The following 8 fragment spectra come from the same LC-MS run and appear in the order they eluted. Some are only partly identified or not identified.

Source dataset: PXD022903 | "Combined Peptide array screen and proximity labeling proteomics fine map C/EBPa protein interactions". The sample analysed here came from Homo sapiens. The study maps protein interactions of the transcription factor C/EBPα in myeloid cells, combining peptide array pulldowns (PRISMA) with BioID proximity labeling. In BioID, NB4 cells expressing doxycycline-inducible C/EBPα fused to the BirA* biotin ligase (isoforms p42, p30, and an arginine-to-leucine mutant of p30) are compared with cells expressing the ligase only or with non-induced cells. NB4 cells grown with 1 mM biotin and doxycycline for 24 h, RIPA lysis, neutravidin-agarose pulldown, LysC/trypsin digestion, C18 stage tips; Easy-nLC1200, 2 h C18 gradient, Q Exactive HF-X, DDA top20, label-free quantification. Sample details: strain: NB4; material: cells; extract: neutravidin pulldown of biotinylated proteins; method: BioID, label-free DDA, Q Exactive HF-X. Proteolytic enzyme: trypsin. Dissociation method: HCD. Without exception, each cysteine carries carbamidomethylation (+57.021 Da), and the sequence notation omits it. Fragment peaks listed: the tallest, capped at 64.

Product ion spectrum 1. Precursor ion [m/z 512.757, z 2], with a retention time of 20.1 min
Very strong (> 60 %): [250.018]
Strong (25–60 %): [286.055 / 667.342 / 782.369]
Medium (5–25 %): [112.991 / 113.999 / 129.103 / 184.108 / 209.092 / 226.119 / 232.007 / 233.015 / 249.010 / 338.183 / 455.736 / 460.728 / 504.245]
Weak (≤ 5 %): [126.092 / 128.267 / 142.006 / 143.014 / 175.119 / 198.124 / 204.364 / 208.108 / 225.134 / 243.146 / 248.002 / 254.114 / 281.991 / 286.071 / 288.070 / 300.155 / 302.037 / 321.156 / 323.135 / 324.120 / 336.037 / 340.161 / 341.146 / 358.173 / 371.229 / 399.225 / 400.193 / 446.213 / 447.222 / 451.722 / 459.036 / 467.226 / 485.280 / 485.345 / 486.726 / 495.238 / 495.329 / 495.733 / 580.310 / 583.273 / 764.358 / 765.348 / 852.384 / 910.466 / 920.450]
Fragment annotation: 175.119 = y1; 338.183 = y2; 467.226 = y3; 580.310 = y4; 667.342 = y5; 782.369 = y6; 910.466 = y7; 455.736 = y7 2+; 243.146 = b2; 358.173 = b3; 321.156 = y2-NH3; 764.358 = y6-H2O; 765.348 = y6-NH3; 447.222 = y7-NH3 2+; 225.134 = b2-H2O; 226.119 = b2-NH3; 340.161 = b3-H2O; 341.146 = b3-NH3; 504.245 = p-NH3 2+
Sequence: NKDSLEYR, high, 99%

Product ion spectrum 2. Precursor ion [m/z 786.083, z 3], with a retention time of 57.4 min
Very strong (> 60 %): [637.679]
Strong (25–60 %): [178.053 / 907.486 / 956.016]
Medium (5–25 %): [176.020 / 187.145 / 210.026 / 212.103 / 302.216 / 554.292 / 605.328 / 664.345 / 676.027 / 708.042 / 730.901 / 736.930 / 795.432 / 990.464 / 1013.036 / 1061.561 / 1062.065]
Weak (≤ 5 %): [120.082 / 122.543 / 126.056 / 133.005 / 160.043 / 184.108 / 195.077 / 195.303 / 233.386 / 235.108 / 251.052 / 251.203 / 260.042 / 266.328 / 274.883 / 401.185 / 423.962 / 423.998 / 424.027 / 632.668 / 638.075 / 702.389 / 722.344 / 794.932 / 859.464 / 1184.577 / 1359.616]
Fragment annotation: 702.389 = y12 2+; 730.901 = y13 2+; 794.932 = y14 2+; 907.486 = y16 2+; 956.016 = y17 2+; 1013.036 = y18 2+; 1061.561 = y19 2+; 708.042 = y19 3+; 235.108 = b2; 554.292 = int PQTLN; 120.082 = imm. F; 795.432 = y14 2+ isotope; 1062.065 = y19 2+ isotope
Sequence: FSPNPPQQGAVR(+28.03)PQTLNFSSR, very low, 30%

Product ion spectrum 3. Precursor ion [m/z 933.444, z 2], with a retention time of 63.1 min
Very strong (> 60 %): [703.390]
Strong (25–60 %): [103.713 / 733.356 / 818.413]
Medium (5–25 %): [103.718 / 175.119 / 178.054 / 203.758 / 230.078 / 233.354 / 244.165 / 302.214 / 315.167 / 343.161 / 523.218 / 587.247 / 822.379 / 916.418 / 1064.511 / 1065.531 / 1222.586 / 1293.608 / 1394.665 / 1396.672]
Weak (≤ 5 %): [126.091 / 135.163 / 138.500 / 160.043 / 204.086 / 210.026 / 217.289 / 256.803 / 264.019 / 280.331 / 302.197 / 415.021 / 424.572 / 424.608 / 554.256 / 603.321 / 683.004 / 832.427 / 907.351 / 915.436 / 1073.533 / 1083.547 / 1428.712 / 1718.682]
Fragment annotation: 523.218 = y4; 733.356 = y6; 832.427 = y7; 1064.511 = y9; 1222.586 = y11; 1293.608 = y12; 1394.665 = y13; 818.413 = y15 2+; 230.078 = b2; 343.161 = b3; 554.256 = b5-H2O; 315.167 = a3; 587.247 = int PLCSE
Sequence: NDIQTAGTMTVPLCSEK isolated at M+1, high, 99%

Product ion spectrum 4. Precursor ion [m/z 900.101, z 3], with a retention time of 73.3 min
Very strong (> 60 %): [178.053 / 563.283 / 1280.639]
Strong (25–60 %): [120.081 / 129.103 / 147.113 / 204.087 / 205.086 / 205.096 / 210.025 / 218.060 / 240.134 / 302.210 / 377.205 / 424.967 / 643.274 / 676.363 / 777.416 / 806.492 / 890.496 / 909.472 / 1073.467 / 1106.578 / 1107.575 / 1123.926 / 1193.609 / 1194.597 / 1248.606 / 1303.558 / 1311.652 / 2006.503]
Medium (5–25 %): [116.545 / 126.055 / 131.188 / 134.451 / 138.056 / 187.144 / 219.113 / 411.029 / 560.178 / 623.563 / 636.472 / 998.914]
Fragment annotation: 147.113 = y1; 377.205 = y3; 563.283 = y4; 676.363 = y5; 777.416 = y6; 890.496 = y7; 1106.578 = y9; 1193.609 = y10; 1280.639 = y11; 218.060 = b2; 1073.467 = b9; 1303.558 = b11; 129.103 = y1-H2O; 643.274 = b11-H2O 2+; 1107.575 = y9 isotope
Sequence: GCLQNEKQDETLSSSEITLWTEK isolated at M+2, high, 99%

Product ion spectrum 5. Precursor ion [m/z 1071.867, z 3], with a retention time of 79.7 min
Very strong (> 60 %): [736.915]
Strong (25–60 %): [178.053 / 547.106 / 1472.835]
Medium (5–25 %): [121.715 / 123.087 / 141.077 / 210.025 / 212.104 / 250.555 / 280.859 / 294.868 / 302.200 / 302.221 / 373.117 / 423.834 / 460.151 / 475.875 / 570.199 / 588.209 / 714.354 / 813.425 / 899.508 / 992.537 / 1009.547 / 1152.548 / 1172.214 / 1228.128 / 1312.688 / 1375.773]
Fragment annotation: 714.354 = y7; 813.425 = y8; 1009.547 = y10; 1375.773 = y14; 1472.835 = y15; 736.915 = y15 2+; 1312.688 = y26 2+; 373.117 = b3; 460.151 = b4; 588.209 = b5; 570.199 = b5-H2O; 212.104 = int PN
Sequence: DPCSQPEEQGVTSPNIPPVGLPVVSHNGATK isolated at M+2, fairly high, 90%

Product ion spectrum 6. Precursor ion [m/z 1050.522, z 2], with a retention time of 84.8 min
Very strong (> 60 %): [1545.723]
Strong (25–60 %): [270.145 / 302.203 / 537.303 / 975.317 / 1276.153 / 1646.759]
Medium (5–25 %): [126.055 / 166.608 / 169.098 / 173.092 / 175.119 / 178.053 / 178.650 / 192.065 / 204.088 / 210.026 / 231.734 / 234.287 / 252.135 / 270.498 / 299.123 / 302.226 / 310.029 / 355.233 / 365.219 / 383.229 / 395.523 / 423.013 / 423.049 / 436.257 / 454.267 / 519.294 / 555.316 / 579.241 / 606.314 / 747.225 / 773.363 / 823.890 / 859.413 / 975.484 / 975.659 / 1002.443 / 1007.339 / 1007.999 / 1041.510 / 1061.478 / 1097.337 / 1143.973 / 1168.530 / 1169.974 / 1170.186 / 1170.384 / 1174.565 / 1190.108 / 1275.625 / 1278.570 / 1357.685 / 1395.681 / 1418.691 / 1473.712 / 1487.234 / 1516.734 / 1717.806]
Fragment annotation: 1002.443 = y8; 1278.570 = y10; 1545.723 = y13; 773.363 = y13 2+; 1646.759 = y14; 823.890 = y14 2+; 1717.806 = y15; 859.413 = y15 2+; 169.098 = b2; 270.145 = b3; 383.229 = b4; 454.267 = b5; 555.316 = b6; 252.135 = b3-H2O; 365.219 = b4-H2O; 436.257 = b5-H2O; 537.303 = b6-H2O; 355.233 = a4; 1041.510 = p-H2O 2+; 173.092 = int AT
Sequence: PATIATPAVFEHMEQCAVK, fairly high, 90%

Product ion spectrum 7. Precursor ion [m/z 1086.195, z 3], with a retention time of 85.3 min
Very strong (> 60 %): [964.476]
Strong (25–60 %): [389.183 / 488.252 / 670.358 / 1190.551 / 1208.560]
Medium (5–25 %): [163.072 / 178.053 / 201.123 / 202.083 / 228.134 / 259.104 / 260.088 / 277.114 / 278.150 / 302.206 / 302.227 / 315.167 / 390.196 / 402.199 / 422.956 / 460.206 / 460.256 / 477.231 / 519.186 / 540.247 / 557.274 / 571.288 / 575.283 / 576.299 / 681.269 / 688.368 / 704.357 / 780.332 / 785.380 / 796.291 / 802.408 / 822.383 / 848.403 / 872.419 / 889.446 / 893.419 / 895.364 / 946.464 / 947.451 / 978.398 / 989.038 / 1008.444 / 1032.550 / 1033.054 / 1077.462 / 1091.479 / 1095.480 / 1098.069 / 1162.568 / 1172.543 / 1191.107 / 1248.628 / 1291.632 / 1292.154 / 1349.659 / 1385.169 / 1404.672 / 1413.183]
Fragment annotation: 989.038 = y17 2+; 1032.550 = y18 2+; 1098.069 = y19 2+; 1191.107 = y21 2+; 1248.628 = y22 2+; 1292.154 = y23 2+; 1349.659 = y24 2+; 1385.169 = y25 2+; 1172.543 = b22 2+; 1404.672 = y26-H2O 2+; 201.123 = a2; 1033.054 = y18 2+ isotope
Sequence: EVTTGADSN(+0.98)GEMSPAELLHFQQQQALQVAR, medium, 75%

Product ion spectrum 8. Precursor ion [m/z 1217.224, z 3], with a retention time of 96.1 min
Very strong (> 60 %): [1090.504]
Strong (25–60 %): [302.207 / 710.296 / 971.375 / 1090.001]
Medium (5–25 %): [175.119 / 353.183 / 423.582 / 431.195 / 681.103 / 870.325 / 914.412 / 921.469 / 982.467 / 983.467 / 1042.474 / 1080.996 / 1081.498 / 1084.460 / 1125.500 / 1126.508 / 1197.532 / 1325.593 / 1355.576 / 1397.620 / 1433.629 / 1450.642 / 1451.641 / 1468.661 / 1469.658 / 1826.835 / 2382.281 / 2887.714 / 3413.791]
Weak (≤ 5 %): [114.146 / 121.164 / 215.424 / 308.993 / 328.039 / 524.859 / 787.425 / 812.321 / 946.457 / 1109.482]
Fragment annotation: 175.119 = y1; 710.296 = y5; 870.325 = y6; 971.375 = y7; 1084.460 = y8; 1197.532 = y9; 1325.593 = y10; 1826.835 = y15; 1090.001 = y19 2+; 1126.508 = b11; 1355.576 = b13; 1468.661 = b14; 1080.996 = y19-H2O 2+; 1081.498 = y19-NH3 2+; 1109.482 = b11-NH3; 1450.642 = b14-H2O; 1451.641 = b14-NH3; 353.183 = int PPGT; 431.195 = int PDAF; 1090.504 = y19 2+ isotope; 1469.658 = b14 isotope
Sequence: LGTPEANGQEENDLPPGTPDAFAQLLTCPYCDR isolated at M+3, fairly high, 85%